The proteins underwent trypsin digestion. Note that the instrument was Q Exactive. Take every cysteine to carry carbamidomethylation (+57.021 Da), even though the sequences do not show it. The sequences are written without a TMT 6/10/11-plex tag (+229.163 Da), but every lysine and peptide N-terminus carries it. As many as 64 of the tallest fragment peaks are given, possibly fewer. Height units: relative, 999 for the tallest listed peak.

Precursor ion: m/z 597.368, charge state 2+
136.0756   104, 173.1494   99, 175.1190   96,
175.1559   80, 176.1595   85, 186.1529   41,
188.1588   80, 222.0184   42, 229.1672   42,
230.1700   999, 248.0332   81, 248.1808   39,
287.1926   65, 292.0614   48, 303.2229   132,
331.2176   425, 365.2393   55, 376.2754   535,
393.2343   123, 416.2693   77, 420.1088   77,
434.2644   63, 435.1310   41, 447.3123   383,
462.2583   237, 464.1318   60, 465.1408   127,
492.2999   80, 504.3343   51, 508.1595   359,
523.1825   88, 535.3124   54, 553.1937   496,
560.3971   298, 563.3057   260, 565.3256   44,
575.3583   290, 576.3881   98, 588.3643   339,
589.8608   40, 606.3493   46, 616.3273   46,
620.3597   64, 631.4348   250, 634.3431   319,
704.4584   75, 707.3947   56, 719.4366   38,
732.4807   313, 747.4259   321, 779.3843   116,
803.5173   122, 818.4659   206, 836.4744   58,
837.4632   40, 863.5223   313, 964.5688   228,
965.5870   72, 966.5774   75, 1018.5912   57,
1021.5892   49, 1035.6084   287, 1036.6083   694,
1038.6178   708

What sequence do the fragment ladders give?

Taking the precursor at m/z 597.368 with its charge of 2+, we get a neutral mass of 1192.721 Da.

y series from the C-terminal end, starting value H2O + H+ (19.018):
y1 376.2754: +357.2576 = K(+229.16)
y2 447.3123: +71.0369 = A
y3 560.3971: +113.0848 = L/I
y4 631.4348: +71.0377 = A
y5 732.4807: +101.0459 = T
y6 863.5223: +131.0416 = M
Last y ion to MH+: 330.21 = T with the terminal +229.16

Reading from the N-terminal end, the b series starts at a proton (1.007):
b1 331.2176: +330.2103 = T with the terminal +229.16
b2 462.2583: +131.0407 = M
b3 563.3057: +101.0474 = T
b4 634.3431: +71.0374 = A
b5 747.4259: +113.0828 = L/I
b6 818.4659: +71.0400 = A
Final b -> MH+ less water: 357.25 = K(+229.16)

The peptide comes out as TMTALAK, calculated mass 1192.726 Da. The mass differences alone cannot distinguish L from I.

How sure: 0.99
Matched peaks:
- 230.1700: intact tag
- 376.2754: y1
- 331.2176: b1
- 447.3123: y2
- 588.3643: precursor-H2O^2+
- 747.4259: b5
- 634.3431: b4
- 863.5223: y6
- 732.4807: y5
- 560.3971: y3
- 563.3057: b3
- 631.4348: y4
- 462.2583: b2
- 818.4659: b6
- 303.2229: a1
- 434.2644: a2
- 535.3124: a3
- 616.3273: b4-H2O
- 606.3493: a4
- 719.4366: a5